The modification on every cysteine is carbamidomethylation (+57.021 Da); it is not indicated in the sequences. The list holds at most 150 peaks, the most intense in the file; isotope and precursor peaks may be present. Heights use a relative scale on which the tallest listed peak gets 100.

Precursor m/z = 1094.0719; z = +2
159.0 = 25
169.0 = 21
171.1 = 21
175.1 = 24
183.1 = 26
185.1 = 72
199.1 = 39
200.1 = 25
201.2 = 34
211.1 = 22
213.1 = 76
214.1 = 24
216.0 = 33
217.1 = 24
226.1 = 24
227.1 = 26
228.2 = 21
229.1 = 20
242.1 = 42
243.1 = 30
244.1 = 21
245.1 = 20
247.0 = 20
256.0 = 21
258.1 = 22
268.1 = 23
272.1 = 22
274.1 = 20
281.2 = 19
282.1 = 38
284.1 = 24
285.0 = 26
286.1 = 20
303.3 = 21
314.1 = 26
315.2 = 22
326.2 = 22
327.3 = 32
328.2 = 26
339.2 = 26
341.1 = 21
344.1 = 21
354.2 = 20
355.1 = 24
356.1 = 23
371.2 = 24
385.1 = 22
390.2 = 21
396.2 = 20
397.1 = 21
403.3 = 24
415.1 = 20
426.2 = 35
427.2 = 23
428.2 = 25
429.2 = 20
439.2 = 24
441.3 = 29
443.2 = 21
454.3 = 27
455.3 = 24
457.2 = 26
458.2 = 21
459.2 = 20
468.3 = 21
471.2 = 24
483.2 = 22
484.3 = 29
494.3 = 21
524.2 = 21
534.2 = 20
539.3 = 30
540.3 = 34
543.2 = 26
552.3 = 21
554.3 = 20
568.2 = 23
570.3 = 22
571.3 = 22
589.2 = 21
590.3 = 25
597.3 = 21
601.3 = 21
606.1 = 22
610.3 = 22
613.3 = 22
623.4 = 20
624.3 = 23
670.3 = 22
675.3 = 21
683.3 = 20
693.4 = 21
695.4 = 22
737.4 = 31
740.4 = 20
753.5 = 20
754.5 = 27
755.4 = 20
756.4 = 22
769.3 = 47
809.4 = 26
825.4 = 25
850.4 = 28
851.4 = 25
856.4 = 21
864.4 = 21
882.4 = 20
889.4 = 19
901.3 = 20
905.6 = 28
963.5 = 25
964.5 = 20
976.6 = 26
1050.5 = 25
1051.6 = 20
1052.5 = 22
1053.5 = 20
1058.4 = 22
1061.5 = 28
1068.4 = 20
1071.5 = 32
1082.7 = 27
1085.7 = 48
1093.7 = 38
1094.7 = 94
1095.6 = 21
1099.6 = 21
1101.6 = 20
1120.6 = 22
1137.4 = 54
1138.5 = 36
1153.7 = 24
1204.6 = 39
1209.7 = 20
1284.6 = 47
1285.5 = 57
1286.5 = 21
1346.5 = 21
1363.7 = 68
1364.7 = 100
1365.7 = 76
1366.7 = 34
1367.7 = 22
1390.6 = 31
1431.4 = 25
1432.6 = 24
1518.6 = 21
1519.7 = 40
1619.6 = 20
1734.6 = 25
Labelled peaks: 494.3 y4; 623.4 y5 +E; 737.4 y6 +N; 850.4 y7 +L; 963.5 y8 +L; 1137.4 y10 +SS; 1284.6 y11 +F; 1431.4 y12 +F; 1518.6 y13 +S; 1619.6 y14 +T; 213.1 b2 +VL; 326.2 b3 +L; 454.3 b4 +Q; 568.2 b5 +N; 756.4 b7 +TS; 274.1 y2-H2O; 185.1 a2; 426.2 a4; 540.3 a5; 1050.5 y9 or b9; 1138.5 y10 iso1; 1432.6 y12 iso1
Candidate sequences:
1. VLLQNTSFFSSLLNEMAHK(+8) [high, 98%]
Calculated mass: 2186.1285 Da
Share of listed intensity explained: 17%
Bonds covered: 13 of 18
Protein match: Importin-11 (IPO11, Q9UI26)
Protein positions: 798-816
Species: Homo sapiens
Neutral mass: 2186.129 Da
Stretches of unproven order: V1-L2, M16-K19

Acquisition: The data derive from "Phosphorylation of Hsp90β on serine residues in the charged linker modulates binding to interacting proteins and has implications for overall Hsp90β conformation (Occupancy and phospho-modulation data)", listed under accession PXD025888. Sampled organism(s): Homo sapiens. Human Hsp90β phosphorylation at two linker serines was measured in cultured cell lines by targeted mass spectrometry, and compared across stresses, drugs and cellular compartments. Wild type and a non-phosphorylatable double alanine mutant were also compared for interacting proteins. The instrument used was Orbitrap Fusion. Fragment tolerance: 0.5 m/z.